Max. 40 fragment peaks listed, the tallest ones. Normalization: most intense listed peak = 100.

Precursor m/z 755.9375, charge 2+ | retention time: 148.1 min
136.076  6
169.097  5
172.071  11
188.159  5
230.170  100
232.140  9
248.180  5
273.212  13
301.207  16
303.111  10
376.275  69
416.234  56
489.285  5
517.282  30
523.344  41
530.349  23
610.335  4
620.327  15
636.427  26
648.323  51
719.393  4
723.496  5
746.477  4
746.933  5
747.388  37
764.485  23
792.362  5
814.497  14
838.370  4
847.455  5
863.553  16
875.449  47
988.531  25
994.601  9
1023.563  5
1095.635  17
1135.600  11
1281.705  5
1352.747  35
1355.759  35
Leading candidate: (tmt)-ADTMVQIFK(tmt) (prob. 0.99)
Mods: a TMT 6/10/11-plex tag on the N-terminus and a TMT 6/10/11-plex tag on K9
Chemical formula: C63[13C]8H117N13[15N]2O18S
Calculated mass: 1509.8631 Da
Error: -1.7 ppm
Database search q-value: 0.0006
Observed mass: 1509.860 Da
Peaks accounted for:
m/z 230.17: whole tag
m/z 273.21: a(1)
m/z 301.21: b(1)
m/z 376.28: y(1)
m/z 416.23: b(2)
m/z 489.29: a(3)
m/z 517.28: b(3)
m/z 523.34: y(2)
m/z 620.33: a(4)
m/z 636.43: y(3)
m/z 648.32: b(4)
m/z 719.39: a(5)
m/z 746.48: y(4)-18
m/z 746.93: precursor-18(2+)
m/z 747.39: b(5)
m/z 764.49: y(4)
m/z 847.46: a(6)
m/z 863.55: y(5)
m/z 875.45: b(6)
m/z 988.53: b(7)
m/z 994.60: y(6)
m/z 1095.64: y(7)
m/z 1135.60: b(8)

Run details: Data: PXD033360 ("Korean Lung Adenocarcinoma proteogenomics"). Source organism: Homo sapiens. Sample details: material: lung tissue; clinical group: never-smoker lung adenocarcinoma without EGFR or ALK alteration; extract: tryptic peptides, high-pH reversed-phase fraction, global proteome; fraction: 12. Protein cleavage by trypsin. MS instrument: Q Exactive | fragmentation: HCD.